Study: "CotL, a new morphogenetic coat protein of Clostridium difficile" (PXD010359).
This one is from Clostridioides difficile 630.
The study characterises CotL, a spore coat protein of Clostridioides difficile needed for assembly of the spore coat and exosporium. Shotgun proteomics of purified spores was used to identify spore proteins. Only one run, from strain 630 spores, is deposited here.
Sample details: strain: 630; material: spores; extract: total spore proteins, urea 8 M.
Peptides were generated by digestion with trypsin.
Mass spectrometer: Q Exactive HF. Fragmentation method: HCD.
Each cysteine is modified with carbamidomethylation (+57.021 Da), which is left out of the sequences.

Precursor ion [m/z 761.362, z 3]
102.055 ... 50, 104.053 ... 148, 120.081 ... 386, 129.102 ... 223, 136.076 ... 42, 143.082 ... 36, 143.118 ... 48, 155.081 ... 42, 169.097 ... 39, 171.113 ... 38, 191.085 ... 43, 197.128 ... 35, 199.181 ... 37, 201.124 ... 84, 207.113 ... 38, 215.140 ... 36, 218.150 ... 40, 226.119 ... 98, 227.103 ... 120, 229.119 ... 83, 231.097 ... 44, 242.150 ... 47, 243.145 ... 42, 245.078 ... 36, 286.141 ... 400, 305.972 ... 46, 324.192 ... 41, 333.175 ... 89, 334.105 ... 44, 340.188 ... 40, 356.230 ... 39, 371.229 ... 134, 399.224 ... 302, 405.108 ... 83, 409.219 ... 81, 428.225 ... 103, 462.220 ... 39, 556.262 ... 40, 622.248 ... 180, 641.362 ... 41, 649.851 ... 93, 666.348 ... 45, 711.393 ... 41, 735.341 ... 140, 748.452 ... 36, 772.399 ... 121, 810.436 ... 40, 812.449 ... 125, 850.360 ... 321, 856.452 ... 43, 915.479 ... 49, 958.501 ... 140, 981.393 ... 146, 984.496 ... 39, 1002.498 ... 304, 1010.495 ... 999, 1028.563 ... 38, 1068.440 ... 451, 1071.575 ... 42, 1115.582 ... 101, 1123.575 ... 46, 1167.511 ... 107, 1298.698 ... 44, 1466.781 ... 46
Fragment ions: 218.150 y2 | 333.175 y3 | 462.220 y4 | 622.248 y5 | 735.341 y6 | 850.360 y7 | 981.393 y8 | 1068.440 y9 | 1167.511 y10 | 243.145 b2 | 356.230 b3 | 641.362 b6 | 772.399 b7 | 1002.498 b9 | 1115.582 b10 | 129.102 y1-H2O | 201.124 y2-NH3 | 226.119 b2-NH3 | 428.225 b8-H2O++ | 984.496 b9-H2O | 286.141 internal VDA | 334.105 internal SMD | 399.224 internal IVDA | 405.108 internal CED | 102.055 imm(E) | 104.053 imm(M)
Candidate peptides:
1. NKIVDAMTELVSMDICEDAK - very strong, 99%
Modified residues: only the fixed ones; Chemical formula: C94H160N24O35S3; Calculated monoisotopic mass: 2281.0640 Da; Share of listed intensity explained: 53%; Backbone bonds with an ion: 14 of 19; Taxon: Clostridioides difficile; Precursor neutral mass: 2281.064 Da